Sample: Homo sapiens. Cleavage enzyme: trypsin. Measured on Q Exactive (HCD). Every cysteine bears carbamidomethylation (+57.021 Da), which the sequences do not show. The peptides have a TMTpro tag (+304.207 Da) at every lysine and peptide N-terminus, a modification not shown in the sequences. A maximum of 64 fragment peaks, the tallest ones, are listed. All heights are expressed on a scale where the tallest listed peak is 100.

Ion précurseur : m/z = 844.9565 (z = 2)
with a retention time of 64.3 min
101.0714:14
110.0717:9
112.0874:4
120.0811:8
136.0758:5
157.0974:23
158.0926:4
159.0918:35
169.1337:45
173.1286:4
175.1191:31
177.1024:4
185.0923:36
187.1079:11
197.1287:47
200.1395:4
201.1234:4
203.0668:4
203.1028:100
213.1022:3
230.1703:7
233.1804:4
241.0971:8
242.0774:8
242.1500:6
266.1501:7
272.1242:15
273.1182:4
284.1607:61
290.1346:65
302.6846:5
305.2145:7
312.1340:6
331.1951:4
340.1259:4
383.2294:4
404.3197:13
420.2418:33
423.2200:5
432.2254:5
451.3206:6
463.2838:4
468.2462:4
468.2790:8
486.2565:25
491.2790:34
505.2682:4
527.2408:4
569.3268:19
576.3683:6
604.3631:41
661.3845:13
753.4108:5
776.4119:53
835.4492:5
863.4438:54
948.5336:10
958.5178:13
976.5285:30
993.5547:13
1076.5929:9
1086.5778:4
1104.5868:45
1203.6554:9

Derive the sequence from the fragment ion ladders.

Precursor (2+) at m/z 844.9565: neutral mass 1687.898 Da.

y fragments, read from the C-terminus, starting with one water and one proton (19.018):
y2 203.1028: +184.0850 = possibly P + S
y3 290.1346: +87.0318 = S
y5 486.2565: +196.1219 = possibly P + V
Step from the last y ion to MH+: 1202.65 = an open gap

b-ion ladder, read starting at the N-terminus, from a single proton (1.007):
b1 420.2418: +419.2345 = D with the terminal +304.21
b2 491.2790: +71.0372 = A
b3 604.3631: +113.0841 = L/I
b4 661.3845: +57.0214 = G
b5 776.4119: +115.0274 = D
b6 863.4438: +87.0319 = S
b7 976.5285: +113.0847 = L/I
b8 1104.5868: +128.0583 = Q
b9 1203.6554: +99.0686 = V

These steps get as far as DALGDSLQV[gap 196.1219]S[gap 184.0850], leaving the gaps open. Leu and Ile weigh the same, so both are written L.

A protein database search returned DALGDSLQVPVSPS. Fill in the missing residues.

PV weighs 196.121, for the gap of 196.1219.
PS weighs 184.085, for the gap of 184.0850.
The whole peptide comes to 1687.895 Da, against 1687.898 measured.

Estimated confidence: confident
Marked peaks:
| m/z | ion |
|---|---|
| 101.0714 | Imm-Q |
| 169.1337 | internal VP-CO |
| 173.1286 | internal SL-CO |
| 185.0923 | y2-H2O+ |
| 187.1079 | internal VS |
| 197.1287 | internal VP |
| 201.1234 | internal SL |
| 203.0668 | internal DS |
| 203.1028 | y2+ |
| 242.1500 | internal LQ |
| 266.1501 | internal PVS-H2O |
| 272.1242 | y3-H2O+ |
| 284.1607 | internal PVS |
| 290.1346 | y3+ |
| 305.2145 | whole tag |
| 383.2294 | internal VPVS |
| 420.2418 | b1+ |
| 463.2838 | a2+ |
| 468.2462 | y5-H2O+ |
| 486.2565 | y5+ |
| 491.2790 | b2+ |
| 576.3683 | a3+ |
| 604.3631 | b3+ |
| 661.3845 | b4+ |
| 776.4119 | b5+ |
| 835.4492 | a6+ |
| 863.4438 | b6+ |
| 948.5336 | a7+ |
| 958.5178 | b7-H2O+ |
| 976.5285 | b7+ |
| 1076.5929 | a8+ |
| 1086.5778 | b8-H2O+ |
| 1104.5868 | b8+ |
| 1203.6554 | b9+ |